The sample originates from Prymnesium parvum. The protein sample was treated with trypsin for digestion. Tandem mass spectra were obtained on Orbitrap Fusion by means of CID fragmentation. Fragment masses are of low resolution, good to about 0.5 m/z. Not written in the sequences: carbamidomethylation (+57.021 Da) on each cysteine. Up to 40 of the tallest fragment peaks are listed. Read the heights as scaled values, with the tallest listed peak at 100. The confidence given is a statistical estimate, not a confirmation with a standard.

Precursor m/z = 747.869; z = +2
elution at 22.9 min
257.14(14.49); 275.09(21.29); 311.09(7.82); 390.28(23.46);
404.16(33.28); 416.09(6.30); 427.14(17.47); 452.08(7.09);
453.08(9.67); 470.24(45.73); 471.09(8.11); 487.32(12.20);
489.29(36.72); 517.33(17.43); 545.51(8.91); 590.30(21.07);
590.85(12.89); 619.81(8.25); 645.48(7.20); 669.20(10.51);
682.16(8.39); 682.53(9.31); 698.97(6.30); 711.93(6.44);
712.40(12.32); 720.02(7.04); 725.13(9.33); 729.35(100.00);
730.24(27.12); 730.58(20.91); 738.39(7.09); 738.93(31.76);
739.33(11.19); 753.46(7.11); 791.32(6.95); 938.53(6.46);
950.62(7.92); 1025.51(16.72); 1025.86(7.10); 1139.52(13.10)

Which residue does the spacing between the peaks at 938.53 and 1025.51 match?
Peak-to-peak difference 86.98; matches serine (S), residue mass 87.03.

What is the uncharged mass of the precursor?
1493.723 Da [(m/z − 1.00728) × 2].

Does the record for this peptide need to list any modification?
No.

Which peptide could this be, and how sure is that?
ANAVNSNAAHEQLR (near certain, 99%)

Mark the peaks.
470.24 is b5, 738.93 is precursor-H2O²⁺, 1025.51 is y9, 257.14 is b3, 1139.52 is y10, 712.40 is y13²⁺, 453.08 is b5-NH3, 682.53 is y5, 545.51 is y4, 619.81 is y11²⁺, 471.09 is b5 M+1, 950.62 is b10, 753.46 is y6, 938.53 is y8